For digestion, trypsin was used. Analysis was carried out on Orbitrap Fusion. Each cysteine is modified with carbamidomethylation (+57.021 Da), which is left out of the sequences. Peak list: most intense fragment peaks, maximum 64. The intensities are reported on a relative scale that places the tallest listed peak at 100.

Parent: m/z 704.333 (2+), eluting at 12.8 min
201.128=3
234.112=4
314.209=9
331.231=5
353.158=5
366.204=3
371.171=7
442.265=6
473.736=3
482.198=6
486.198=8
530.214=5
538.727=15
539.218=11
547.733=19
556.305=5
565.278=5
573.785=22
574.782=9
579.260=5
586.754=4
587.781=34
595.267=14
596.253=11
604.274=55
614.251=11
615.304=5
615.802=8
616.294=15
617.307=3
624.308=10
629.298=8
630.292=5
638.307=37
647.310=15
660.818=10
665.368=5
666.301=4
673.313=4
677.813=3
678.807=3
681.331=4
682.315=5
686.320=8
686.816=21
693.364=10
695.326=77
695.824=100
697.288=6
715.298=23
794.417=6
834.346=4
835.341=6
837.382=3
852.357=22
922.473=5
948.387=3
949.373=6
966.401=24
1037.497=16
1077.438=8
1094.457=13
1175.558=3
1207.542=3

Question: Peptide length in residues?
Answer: Number of residues: 12.

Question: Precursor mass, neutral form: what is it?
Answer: Take the m/z, subtract 1.00728, multiply what remains by 2, and you get 1406.651 Da.

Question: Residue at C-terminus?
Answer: That is asparagine (N).

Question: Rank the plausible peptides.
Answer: {"SLLQNHTQDHTN": "99%"}

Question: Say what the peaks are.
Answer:
314.209	b(3)
353.158	y(3)-H2O
442.265	b(4)
482.198	HTQD internal
486.198	y(4)
538.727	y(9)-H2O++
539.218	y(9)-NH3++
547.733	y(9)++
556.305	b(5)
587.781	b(10)++
595.267	y(10)-H2O++
604.274	y(10)++
614.251	y(5)
629.298	b(11)-H2O++
638.307	b(11)++
660.818	y(11)++
665.368	a(6)
693.364	b(6)
695.326	parent-H2O++
695.824	parent-NH3++
697.288	y(6)-H2O
715.298	y(6)
794.417	b(7)
834.346	y(7)-H2O
852.357	y(7)
922.473	b(8)
948.387	y(8)-H2O
949.373	y(8)-NH3
966.401	y(8)
1037.497	b(9)
1077.438	y(9)-NH3
1094.457	y(9)
1207.542	y(10)

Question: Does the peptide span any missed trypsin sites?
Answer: There are none.

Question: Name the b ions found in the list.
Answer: b3, b4, b5, b6, b7, b8, b9, b10 and b11.